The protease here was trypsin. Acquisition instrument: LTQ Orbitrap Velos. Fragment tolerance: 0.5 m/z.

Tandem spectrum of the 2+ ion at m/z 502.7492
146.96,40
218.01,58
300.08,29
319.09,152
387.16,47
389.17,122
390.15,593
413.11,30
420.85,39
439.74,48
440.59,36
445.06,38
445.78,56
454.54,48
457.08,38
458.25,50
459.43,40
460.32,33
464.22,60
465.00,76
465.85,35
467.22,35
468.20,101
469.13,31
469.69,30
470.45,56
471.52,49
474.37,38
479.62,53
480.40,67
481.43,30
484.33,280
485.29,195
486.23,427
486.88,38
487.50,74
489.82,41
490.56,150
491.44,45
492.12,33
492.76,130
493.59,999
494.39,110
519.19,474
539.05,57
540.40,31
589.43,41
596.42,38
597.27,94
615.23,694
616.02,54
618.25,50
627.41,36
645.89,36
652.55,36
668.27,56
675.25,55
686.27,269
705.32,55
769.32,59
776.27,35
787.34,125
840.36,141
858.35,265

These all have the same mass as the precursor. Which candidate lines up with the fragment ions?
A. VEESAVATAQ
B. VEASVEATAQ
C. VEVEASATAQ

B: VEASVEATAQ.

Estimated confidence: 0.99
Peak assignments: 146.96 y1+; 218.01 y2+; 300.08 b3+; 319.09 y3+; 387.16 b4+; 390.15 y4+; 458.25 a5+; 468.20 b5-H2O+; 469.13 b5-H2O+ isotope; 486.23 b5+; 493.59 precursor-H2O++; 519.19 y5+; 597.27 b6-H2O+; 615.23 b6+; 618.25 y6+; 668.27 b7-H2O+; 686.27 b7+; 705.32 y7+; 769.32 b8-H2O+; 776.27 y8+; 787.34 b8+; 840.36 b9-H2O+; 858.35 b9+